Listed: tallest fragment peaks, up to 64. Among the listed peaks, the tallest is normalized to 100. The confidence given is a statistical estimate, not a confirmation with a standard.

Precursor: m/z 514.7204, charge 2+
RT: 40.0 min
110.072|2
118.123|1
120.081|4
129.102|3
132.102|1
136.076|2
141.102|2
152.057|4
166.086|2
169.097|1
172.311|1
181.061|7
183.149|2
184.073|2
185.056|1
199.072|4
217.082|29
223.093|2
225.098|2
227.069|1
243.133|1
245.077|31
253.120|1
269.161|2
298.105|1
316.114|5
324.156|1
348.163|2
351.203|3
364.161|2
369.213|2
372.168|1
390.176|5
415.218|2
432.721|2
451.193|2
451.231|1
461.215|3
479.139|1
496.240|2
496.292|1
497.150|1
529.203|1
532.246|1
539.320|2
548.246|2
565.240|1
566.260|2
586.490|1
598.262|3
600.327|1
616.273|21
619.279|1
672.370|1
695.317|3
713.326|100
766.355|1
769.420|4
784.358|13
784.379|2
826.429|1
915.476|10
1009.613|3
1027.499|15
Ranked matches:
#1 DEAPPEHSF	99%
Modifications: none; Molecular formula: C45H61N11O17; Share of listed intensity explained: 71%; Bonds covered: 6 of 8; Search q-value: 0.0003; From protein: Protein phosphatase Slingshot homolog 2 (SSH2, Q76I76); Location: 915-923
Peak labels:
110.072|2 (imm. H)
118.123|1 (?)
120.081|4 (imm. F)
129.102|3 (?)
132.102|1 (?)
136.076|2 (?)
141.102|2 (internal AP-CO)
152.057|4 (?)
166.086|2 (y1)
169.097|1 (internal AP)
172.311|1 (?)
181.061|7 (?)
183.149|2 (?)
184.073|2 (?)
185.056|1 (?)
199.072|4 (?)
217.082|29 (a2)
223.093|2 (?)
225.098|2 (internal HS)
227.069|1 (b2-H2O)
243.133|1 (?)
245.077|31 (b2)
253.120|1 (y2)
269.161|2 (?)
298.105|1 (b3-H2O)
316.114|5 (b3)
324.156|1 (internal PPE)
348.163|2 (y6-H2O²⁺)
351.203|3 (?)
364.161|2 (internal PEH)
369.213|2 (?)
372.168|1 (y3-H2O)
390.176|5 (y3)
415.218|2 (?)
432.721|2 (?)
451.193|2 (internal PEHS)
451.231|1 (?)
461.215|3 (internal PPEH)
479.139|1 (?)
496.240|2 (?)
496.292|1 (?)
497.150|1 (?)
529.203|1 (?)
532.246|1 (?)
539.320|2 (?)
548.246|2 (internal PPEHS)
565.240|1 (?)
566.260|2 (?)
586.490|1 (?)
598.262|3 (y5-H2O)
600.327|1 (?)
616.273|21 (y5)
619.279|1 (?)
672.370|1 (?)
695.317|3 (y6-H2O)
713.326|100 (y6)
766.355|1 (y7-H2O)
769.420|4 (?)
784.358|13 (y7)
784.379|2 (?)
826.429|1 (?)
915.476|10 (?)
1009.613|3 (?)
1027.499|15 (?)

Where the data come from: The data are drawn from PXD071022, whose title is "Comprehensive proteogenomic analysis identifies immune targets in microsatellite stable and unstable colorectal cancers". The biological material was derived from Homo sapiens. The sample: material: primary tumor tissue (rectum); clinical group: rectum adenocarcinoma; extract: HLA class I peptides (W6/32 immunoprecipitation). The peptides were analyzed without enzymatic digestion. What were the spectra measured on? Orbitrap Ascend.